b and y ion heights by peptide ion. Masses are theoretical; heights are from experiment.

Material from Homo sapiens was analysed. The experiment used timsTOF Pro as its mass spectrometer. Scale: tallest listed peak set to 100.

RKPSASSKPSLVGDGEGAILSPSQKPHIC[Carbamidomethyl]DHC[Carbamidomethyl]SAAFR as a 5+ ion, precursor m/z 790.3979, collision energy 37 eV
```
'285.20' '42.63' [b2+]
'421.75' '99.22' [b8++]
'540.33' '56.59' [b5+]
'551.29' '56.59' [y5+]
'648.38' '100.00' [b13++]
'711.32' '62.79' [y6+]
'798.92' '97.66' [b16++]
'827.43' '82.18' [b17++]
'842.48' '38.77' [b8+]
'848.38' '51.17' [y7+]
'862.95' '64.36' [b18++]
'919.49' '81.40' [b19++]
'955.94' '48.83' [y16++]
'1123.44' '61.23' [y9+]
```

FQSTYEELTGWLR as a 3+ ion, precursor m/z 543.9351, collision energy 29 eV
```
'276.13' '60.40' [b2+]
'363.17' '80.18' [b3+]
'464.21' '50.49' [b4+]
'474.28' '40.60' [y3+]
'531.30' '78.22' [y4+]
'632.35' '100.00' [y5+]
'745.44' '49.51' [y6+]
'874.48' '90.09' [y7+]
'998.45' '72.27' [b8+]
'1003.52' '42.58' [y8+]
```

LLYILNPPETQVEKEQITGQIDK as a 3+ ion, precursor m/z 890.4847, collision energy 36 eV
```
'227.18' '19.36' [b2+]
'390.24' '96.34' [b3+]
'503.32' '54.44' [b4+]
'616.41' '64.45' [b5+]
'661.35' '27.34' [y6+]
'730.45' '42.82' [b6+]
'774.44' '10.71' [y7+]
'827.50' '20.50' [b7+]
'902.49' '2.51' [y8+]
'921.98' '33.94' [y16++]
'970.50' '66.75' [y17++]
'1005.05' '30.30' [b17++]
'1027.52' '100.00' [y18++]
'1031.54' '20.50' [y9+]
'1084.07' '23.69' [y19++]
'1084.09' '15.72' [b19++]
'1140.61' '11.85' [y20++]
'1159.63' '21.86' [y10+]
'1222.14' '13.89' [y21++]
'1278.68' '21.64' [y22++]
'1288.67' '2.51' [y11+]
```

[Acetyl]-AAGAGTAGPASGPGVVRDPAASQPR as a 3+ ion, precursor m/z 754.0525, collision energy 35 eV
```
'242.11' '30.52' [b3+]
'313.15' '23.47' [b4+]
'370.17' '100.00' [b5+]
'471.22' '54.44' [b6+]
'542.26' '26.76' [b7+]
'629.34' '58.69' [y6+]
'675.37' '38.50' [y13++]
'696.33' '61.96' [b9+]
'703.88' '22.07' [y14++]
'726.39' '24.41' [y7+]
'831.44' '81.20' [y17++]
'841.42' '33.33' [y8+]
'859.95' '79.35' [y18++]
'895.47' '92.48' [y19++]
'945.99' '30.52' [y20++]
'974.50' '22.07' [y21++]
'1010.02' '50.24' [y22++]
```